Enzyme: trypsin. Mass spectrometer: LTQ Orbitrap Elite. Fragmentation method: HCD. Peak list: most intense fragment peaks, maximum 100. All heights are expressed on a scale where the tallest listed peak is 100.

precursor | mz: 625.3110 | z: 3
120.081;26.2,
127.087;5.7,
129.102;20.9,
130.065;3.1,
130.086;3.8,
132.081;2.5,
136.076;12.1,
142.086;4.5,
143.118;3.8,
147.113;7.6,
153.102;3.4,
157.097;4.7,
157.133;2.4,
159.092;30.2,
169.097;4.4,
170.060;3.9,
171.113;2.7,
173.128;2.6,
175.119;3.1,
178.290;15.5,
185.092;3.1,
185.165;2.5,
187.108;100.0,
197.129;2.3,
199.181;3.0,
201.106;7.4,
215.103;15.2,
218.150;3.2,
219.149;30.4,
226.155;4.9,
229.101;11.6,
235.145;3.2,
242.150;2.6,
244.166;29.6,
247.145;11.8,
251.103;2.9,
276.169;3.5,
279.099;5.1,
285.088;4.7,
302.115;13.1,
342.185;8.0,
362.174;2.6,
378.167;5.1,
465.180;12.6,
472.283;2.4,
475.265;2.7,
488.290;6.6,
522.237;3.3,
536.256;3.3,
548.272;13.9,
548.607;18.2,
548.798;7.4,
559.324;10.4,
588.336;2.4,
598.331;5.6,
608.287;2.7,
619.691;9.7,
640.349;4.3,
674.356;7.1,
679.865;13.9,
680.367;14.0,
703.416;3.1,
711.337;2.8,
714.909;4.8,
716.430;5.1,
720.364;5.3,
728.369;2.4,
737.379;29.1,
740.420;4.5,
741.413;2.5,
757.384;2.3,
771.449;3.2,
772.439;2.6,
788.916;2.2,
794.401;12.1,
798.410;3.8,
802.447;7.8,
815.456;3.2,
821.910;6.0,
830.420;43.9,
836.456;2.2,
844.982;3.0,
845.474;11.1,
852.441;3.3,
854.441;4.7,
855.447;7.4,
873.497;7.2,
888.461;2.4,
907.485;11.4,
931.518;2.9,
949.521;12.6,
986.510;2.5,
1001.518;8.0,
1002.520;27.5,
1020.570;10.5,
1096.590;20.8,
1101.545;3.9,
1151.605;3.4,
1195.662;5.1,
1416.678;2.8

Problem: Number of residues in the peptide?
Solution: 15 residues in total.

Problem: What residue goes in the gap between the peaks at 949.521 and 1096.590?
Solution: A difference of 147.069 is observed; it matches phenylalanine (F), residue mass 147.068.

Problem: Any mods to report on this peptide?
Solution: Nope.

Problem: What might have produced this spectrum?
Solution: DVWDYVFFKDAPFPK
Confidence in the match: 0.99

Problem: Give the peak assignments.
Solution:
  147.113 y1+ +K
  244.166 y2+ +P
  488.290 y4+ +PF
  559.324 y5+ +A
  674.356 y6+ +D
  802.447 y7+ +K
  949.521 y8+ +F
  475.265 y8++
  1096.590 y9+ +F
  548.798 y9++
  1195.662 y10+ +V
  598.331 y10++
  679.865 y11++ +Y
  737.379 y12++ +D
  830.420 y13++ +W
  215.103 b2+ +DV
  129.102 y1-H2O+
  130.086 y1-NH3+
  226.155 y2-H2O+
  931.518 y8-H2O+
  728.369 y12-H2O++
  821.910 y13-NH3++
  187.108 a2+
  169.097 internal AP
  219.149 internal VF-CO
  247.145 internal VF
  251.103 internal DY-CO
  279.099 internal DY
  302.115 internal WD
  342.185 internal PFP
  378.167 internal DYV
  465.180 internal WDY
  120.081 immonium F
  136.076 immonium Y
  159.092 immonium W
  680.367 y11++ iso1